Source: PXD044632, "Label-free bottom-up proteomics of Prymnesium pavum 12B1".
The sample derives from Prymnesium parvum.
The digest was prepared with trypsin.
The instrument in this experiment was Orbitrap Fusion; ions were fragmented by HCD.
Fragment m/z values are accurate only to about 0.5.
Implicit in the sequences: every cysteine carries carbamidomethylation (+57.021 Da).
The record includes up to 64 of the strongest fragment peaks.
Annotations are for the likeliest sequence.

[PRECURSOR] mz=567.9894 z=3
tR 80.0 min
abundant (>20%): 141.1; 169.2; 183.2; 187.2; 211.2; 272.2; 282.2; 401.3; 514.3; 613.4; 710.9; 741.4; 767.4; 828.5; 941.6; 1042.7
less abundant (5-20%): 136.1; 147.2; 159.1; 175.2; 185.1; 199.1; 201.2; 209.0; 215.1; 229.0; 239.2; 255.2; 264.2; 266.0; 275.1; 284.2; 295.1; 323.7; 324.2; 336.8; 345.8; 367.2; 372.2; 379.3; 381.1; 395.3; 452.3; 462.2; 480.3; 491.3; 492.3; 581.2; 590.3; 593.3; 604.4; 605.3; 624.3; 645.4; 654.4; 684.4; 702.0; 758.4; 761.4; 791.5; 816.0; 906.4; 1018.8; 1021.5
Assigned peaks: 175.2 is y1 +R | 272.2 is y2 +P | 401.3 is y3 +E | 201.2 is y3²⁺ | 514.3 is y4 +L | 613.4 is y5 +V | 684.4 is y6 +A | 741.4 is y7 +G | 828.5 is y8 +S | 941.6 is y9 +L | 1042.7 is y10 +T | 590.3 is y11²⁺ +H | 654.4 is y13²⁺ +GA | 710.9 is y14²⁺ +L | 767.4 is y15²⁺ +L | 816.0 is y16²⁺ +P | 169.2 is b2 +AP | 282.2 is b3 +L | 395.3 is b4 +L | 452.3 is b5 +G | 761.4 is b8 +AHT | 381.1 is b8²⁺ | 1018.8 is b11 +LSG | 255.2 is y2-NH3 | 645.4 is y13-H2O²⁺ | 702.0 is y14-H2O²⁺ | 264.2 is b3-H2O | 372.2 is b8-H2O²⁺ | 141.1 is a2
Possible identities:
  APLLGAHTLSGAVLEPR - 0.99
Formula: C76H128N22O22
Precursor mass error: -6.4 ppm
Share of listed intensity explained: 66%
Bond coverage: 16 of 16
Protein match: Electron transfer flavoprotein-ubiquinone oxidoreductase (AB1Y20_007955, A0AB34IT03)
Observed mass: 1700.946 Da
Order not shown by the fragments: none